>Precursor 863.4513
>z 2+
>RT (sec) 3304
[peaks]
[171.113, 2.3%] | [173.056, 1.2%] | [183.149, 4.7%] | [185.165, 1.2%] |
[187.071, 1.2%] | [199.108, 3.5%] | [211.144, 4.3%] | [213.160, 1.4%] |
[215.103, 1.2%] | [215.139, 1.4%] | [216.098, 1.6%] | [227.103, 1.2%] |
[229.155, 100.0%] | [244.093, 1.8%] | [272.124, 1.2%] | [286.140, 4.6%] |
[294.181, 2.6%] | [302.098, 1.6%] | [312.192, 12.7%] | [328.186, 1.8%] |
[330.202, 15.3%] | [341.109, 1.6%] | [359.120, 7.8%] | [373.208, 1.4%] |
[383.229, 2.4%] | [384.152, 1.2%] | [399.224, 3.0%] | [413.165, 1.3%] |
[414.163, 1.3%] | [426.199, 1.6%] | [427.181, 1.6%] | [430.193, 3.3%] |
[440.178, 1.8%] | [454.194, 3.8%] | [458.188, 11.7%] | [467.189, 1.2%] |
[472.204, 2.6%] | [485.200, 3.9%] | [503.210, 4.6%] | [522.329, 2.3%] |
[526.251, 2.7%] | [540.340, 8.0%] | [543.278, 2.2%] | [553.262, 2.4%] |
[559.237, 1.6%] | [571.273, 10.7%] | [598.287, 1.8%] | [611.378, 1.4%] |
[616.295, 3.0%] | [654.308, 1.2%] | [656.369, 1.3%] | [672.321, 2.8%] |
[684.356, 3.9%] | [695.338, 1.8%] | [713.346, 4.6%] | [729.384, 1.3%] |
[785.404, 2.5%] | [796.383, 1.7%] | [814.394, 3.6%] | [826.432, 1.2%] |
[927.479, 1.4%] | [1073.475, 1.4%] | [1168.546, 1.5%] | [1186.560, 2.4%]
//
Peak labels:
ion	m/z
y2	229.16
y3	330.20
y5	540.34
y6	611.38
b2	173.06
b3	244.09
b4	359.12
b5	458.19
b6	571.27
b7	684.36
b8	785.40
b13	1186.56
y2-H2O	211.14
y3-H2O	312.19
y5-H2O	522.33
b4-H2O	341.11
b5-H2O	440.18
b6-H2O	553.26
b13-H2O	1168.55
a3	216.10
a5	430.19
a6	543.28
int(TP-CO)	171.11
int(VI-CO)	185.17
int(DA)	187.07
int(TP)	199.11
int(VI)	213.16
int(DV)	215.10
int(IT)	215.14
int(ADV)	286.14
int(DAD)	302.10
int(DVI)	328.19
int(APIT)	383.23
int(ADVI)	399.22
Putative peptide: GDADVIITGGSEAPITPL
Certainty: high
Modified residues: none | Explained intensity: 78% | Backbone bonds with an ion: 11 of 17 | Source protein: 3-oxoacyl-[acyl-carrier-protein] synthase 2 (Cthe_0932, A3DDY7) | Protein positions: 180-197 | Peptide ends: one end was not made by the enzyme | Residues whose order the peaks leave open: G1-D2, G9-E12, P14-I15, P17-L18

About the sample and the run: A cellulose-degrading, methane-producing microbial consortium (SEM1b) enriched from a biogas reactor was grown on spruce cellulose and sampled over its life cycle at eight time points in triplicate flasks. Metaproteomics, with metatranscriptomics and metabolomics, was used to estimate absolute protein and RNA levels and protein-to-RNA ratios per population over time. Sample conditions: organism: SEM1b microbial consortium (Ruminiclostridium thermocellum, Coprothermobacter proteolyticus, Methanothermobacter thermautotrophicus and others); material: cells from culture; medium: spruce cellulose medium; time: 38 h. Enzymatic digestion was performed using trypsin. The measurements used Q Exactive as the mass spectrometer and HCD for fragmentation.